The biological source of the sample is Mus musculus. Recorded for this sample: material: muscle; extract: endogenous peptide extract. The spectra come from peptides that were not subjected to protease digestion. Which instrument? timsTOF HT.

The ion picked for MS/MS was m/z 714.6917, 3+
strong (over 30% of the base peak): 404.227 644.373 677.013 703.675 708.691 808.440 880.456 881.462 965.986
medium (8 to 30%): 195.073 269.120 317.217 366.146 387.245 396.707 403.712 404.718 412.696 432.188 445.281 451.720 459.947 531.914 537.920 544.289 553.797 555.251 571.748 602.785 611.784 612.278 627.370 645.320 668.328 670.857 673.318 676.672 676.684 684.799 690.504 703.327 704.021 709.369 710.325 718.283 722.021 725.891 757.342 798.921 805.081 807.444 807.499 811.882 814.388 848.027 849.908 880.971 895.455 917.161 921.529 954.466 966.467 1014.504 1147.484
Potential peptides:
* NPGNYFTKGGADLYQAQLKG (99%)
Elemental formula: C96H144N26O30; Calculated monoisotopic mass: 2141.0542 Da; Backbone bonds with an ion: 11 of 19; Protein: Semenoclotin (Q62216); Location: 356-375; Precursor neutral mass: 2141.053 Da; Residues whose order the peaks leave open: F6-G10, A11-D12, Q15-A16, L18-G20
Identified fragments: 965.986 y18++; 708.691 precursor-H2O+++; 404.227 y7++; 644.373 y6; 880.456 y16++; 676.684 y19+++; 807.444 y7; 195.073 b2-NH3; 611.784 b12++; 432.188 internal PGNY; 269.120 b3; 798.921 y15++; 668.328 b13++; 1014.504 y19++; 366.146 b4-NH3; 445.281 y4; 553.797 y10++; 317.217 y3